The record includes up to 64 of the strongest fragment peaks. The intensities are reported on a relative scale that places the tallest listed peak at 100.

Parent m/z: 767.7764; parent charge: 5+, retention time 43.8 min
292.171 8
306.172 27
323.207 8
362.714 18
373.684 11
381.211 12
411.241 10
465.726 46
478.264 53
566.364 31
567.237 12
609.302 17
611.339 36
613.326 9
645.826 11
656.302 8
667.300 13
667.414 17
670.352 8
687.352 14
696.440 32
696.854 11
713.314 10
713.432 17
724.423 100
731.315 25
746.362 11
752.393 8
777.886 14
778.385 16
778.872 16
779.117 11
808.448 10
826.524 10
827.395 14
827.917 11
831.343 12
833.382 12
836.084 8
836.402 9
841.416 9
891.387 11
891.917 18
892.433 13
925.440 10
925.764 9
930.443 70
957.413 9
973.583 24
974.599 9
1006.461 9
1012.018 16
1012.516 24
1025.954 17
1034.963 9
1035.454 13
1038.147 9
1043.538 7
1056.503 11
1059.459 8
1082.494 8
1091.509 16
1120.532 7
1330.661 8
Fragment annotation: 381.21 (y3) | 478.26 (y4) | 609.30 (y5) | 746.36 (y6) | 373.68 (y6++) | 833.38 (y7) | 930.44 (y8) | 465.73 (y8++) | 1043.54 (y9) | 1330.66 (y11) | 1091.51 (y18++) | 611.34 (b4) | 306.17 (b4++) | 724.42 (b5) | 362.71 (b5++) | 411.24 (b6++) | 645.83 (b10++) | 777.89 (b12++) | 1082.49 (y18-H2O++) | 687.35 (b11-H2O++) | 567.24 (internal PPQED) | 778.39 (b12++ isotope)
Peptide call: [Carbamidomethyl]-RIFHLPPQEDTYVEVDLEHEWTIPSHMPFSK
Probability: 0.35
Competing matches: none
Precursor neutral mass: 3833.846 Da

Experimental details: Sample from Homo sapiens. Sample conditions: strain: HepG2; material: cell lysate; genotype: stable expression of FLAG-tagged CAD; treatment: pull-down with bait FLAG-CAD; extract: anti-FLAG M2 affinity purification, on-bead tryptic digest. enzyme=trypsin. Acquisition details: instrument Q Exactive, fragmentation HCD.